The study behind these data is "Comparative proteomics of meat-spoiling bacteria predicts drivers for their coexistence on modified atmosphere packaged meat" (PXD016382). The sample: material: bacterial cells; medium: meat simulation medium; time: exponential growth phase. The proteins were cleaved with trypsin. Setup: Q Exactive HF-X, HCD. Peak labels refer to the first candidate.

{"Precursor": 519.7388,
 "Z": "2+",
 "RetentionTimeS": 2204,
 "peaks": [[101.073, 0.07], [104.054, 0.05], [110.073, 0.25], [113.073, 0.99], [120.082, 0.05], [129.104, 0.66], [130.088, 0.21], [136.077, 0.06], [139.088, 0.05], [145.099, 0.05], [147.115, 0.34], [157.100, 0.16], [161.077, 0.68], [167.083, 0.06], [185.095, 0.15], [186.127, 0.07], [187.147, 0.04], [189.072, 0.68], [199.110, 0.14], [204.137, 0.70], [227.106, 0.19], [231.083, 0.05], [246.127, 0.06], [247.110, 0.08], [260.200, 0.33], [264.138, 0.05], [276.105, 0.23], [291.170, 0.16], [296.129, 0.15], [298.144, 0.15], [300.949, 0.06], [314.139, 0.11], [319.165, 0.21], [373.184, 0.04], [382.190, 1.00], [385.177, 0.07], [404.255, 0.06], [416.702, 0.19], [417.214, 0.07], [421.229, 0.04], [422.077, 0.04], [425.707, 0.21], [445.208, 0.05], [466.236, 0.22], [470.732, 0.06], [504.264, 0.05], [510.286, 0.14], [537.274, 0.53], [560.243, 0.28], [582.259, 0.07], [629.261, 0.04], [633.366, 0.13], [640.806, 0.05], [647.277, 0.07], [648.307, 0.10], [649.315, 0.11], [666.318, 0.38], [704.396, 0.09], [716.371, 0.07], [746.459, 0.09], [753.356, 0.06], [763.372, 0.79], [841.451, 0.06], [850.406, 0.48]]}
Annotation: y1 at 147.115, y2 at 204.137, y3 at 319.165, y4 at 466.236, y5 at 537.274, y6 at 666.318, y7 at 763.372, y7 2+ at 382.190, y8 at 850.406, y8 2+ at 425.707, b2 at 189.072, b3 at 276.105, y1-H2O at 129.104, y1-NH3 at 130.088, y2-H2O at 186.127, y6-H2O at 648.307, y7-H2O 2+ at 373.184, y8-H2O 2+ at 416.702, a2 at 161.077, internal SP-CO at 157.100, internal SP-H2O at 167.083, internal SP at 185.095, internal PE-CO at 199.110, internal PE at 227.106, internal SPE-H2O at 296.129, internal PEA at 298.144, internal SPE at 314.139, internal SPEA at 385.177, internal PEAFD at 560.243, immonium M at 104.054, immonium F at 120.082
Candidate: GMSPEAFDGK - confident, 99%
PTMs: none; Formula: C44H67N11O16S; Calculated monoisotopic mass: 1037.4488 Da; Explained intensity: 72%; Bonds covered: 8 of 9; Observed mass: 1037.463 Da